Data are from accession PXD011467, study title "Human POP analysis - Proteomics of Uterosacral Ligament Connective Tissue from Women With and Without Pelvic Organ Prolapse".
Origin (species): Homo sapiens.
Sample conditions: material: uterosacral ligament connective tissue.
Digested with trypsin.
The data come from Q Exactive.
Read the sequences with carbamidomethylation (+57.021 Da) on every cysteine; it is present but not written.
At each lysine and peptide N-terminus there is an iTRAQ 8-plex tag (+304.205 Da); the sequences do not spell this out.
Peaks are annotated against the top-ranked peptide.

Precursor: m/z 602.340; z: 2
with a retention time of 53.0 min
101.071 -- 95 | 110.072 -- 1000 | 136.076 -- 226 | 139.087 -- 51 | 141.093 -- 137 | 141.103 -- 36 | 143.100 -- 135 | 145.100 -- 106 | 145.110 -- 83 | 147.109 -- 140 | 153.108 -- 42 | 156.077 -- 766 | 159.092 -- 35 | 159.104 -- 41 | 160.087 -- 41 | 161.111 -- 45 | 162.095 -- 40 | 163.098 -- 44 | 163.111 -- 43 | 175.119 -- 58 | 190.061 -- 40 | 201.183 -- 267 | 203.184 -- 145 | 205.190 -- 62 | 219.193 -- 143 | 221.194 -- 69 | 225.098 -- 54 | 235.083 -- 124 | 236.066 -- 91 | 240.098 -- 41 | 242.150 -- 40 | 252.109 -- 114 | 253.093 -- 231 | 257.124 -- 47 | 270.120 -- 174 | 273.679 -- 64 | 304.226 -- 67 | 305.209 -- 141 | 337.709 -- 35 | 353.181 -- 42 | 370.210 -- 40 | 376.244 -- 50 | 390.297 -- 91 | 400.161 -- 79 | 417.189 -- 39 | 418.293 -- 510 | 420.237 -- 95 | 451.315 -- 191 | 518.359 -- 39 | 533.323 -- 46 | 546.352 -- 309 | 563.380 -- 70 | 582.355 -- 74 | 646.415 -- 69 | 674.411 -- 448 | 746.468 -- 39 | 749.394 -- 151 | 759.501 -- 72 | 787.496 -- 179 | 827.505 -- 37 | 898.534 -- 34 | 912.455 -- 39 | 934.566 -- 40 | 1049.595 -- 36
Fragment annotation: 156.08 y1, 270.12 y2, 417.19 y3, 418.29 b1, 546.35 b2, 674.41 b3, 787.50 b4, 934.57 b5, 252.11 y2-H2O, 253.09 y2-NH3, 400.16 y3-NH3, 257.12 y4-NH3^2, 390.30 a1, 518.36 a2, 646.42 a3, 759.50 a4, 242.15 internal-QL, 370.21 internal-QQL, 101.07 Q immonium, 110.07 H immonium
Putative IDs: {"LQQLFNH": 0.99}
Elemental formula: C48[13C]7H86N15[15N]O14 | Theoretical neutral mass: 1202.6715 Da | Share of listed intensity explained: 55% | Bonds covered: 6 of 6 | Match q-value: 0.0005 | Observed mass: 1202.665 Da | Stretches of unproven order: none